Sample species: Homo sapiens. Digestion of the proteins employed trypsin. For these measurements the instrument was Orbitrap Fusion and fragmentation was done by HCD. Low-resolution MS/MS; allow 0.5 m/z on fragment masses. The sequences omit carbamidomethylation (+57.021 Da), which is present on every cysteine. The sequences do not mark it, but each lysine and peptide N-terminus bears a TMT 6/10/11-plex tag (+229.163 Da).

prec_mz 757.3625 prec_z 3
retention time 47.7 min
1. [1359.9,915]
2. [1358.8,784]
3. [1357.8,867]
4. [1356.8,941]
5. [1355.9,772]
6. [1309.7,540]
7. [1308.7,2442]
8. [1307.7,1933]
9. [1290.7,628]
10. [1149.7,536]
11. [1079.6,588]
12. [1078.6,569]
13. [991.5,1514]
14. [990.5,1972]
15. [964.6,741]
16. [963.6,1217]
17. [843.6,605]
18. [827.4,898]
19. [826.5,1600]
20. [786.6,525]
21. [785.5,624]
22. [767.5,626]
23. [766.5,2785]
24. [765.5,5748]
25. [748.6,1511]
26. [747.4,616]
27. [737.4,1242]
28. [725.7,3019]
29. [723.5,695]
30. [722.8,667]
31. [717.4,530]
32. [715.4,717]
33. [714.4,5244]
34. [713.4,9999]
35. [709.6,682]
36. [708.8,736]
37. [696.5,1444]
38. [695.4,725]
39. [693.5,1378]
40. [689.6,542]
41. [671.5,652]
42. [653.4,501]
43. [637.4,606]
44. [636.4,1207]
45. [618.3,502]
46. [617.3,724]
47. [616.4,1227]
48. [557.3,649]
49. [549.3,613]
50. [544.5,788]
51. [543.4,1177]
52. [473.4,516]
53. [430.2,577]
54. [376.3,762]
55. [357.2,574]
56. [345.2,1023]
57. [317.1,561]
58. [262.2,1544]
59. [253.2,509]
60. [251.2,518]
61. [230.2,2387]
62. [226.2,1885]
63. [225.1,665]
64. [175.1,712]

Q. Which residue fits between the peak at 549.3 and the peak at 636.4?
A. Observed difference: 87.1. Matching residue: serine (S). Residue mass: 87.0.

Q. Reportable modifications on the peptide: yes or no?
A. No modification to report.

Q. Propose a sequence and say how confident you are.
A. {"DFGSEPQMADHLPPQESR": "almost certain"}

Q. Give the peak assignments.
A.
ion	m/z
y1	175.1
y2	262.2
b1	345.2
y6^2+	357.2
b3	549.3
y5	616.4
b4	636.4
b4 M+1	637.4
y6-H2O	695.4
y6	713.4
y6 M+1	714.4
a5	737.4
b5-H2O	747.4
b5	765.5
b5 M+1	766.5
y7	826.5
y7 M+1	827.4
y8	963.6
y8 M+1	964.6
b7	990.5
b7 M+1	991.5
y9	1078.6
y10	1149.7
b10	1307.7

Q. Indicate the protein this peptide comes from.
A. YLP motif-containing protein 1 (YLPM1, P49750), residues 1478 to 1495.